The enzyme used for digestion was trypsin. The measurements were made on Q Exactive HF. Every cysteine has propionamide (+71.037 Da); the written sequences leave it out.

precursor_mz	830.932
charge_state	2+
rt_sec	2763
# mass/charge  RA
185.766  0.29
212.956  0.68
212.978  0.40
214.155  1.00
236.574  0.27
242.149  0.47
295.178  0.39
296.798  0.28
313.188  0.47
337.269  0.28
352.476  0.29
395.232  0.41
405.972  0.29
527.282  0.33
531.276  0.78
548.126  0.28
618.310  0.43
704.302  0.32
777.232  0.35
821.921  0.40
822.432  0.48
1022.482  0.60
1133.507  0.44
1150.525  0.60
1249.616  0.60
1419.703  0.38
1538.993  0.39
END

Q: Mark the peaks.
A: 531.28 = y5+; 618.31 = y6+ +S; 1022.48 = y9+ +EQF; 1150.53 = y10+ +Q; 1249.62 = y11+ +V; 1419.70 = y13+ +AV; 242.15 = b2+ +QI; 313.19 = b3+ +A; 1133.51 = y10-NH3+; 295.18 = b3-H2O+; 395.23 = b4-NH3+; 214.16 = a2+; 821.92 = parent-H2O++; 822.43 = parent-NH3++

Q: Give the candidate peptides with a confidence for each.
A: QIAVVQEQFSPSAEK, near certain

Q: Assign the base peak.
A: m/z 214.155, ion a2+, the first 2 residues (QI), charge 1+, minus CO.

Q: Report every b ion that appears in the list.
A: b2 and b3.